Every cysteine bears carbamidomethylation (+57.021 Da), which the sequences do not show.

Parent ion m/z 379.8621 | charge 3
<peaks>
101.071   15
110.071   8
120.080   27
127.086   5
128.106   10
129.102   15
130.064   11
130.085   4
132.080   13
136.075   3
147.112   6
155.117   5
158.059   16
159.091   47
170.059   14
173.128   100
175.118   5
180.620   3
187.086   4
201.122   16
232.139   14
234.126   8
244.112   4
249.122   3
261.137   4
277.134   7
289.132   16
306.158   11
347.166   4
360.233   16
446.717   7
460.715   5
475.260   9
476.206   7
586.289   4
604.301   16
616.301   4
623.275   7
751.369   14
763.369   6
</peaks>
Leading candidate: TVWFEDGRK - confident
Formula: C52H76N14O15
Monoisotopic mass: 1136.5615 Da
Precursor error: +2.6 ppm
Explained intensity: 57%
Bond coverage: 6 of 8
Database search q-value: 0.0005
Precursor neutral mass: 1136.564 Da
Order not fixed by the main ion series: T1-V2, G7-R8
Interpreted peaks: 120.080 immonium F, 129.102 y1-H2O, 130.085 y1-NH3, 147.112 y1, 159.091 immonium W, 173.128 a2, 180.620 y3^2, 201.122 b2, 360.233 y3, 460.715 y7-NH3^2, 475.260 y4, 586.289 y5-H2O, 604.301 y5, 751.369 y6

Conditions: The digesting enzyme was trypsin. Fragmentation by HCD; spectra measured on Q Exactive.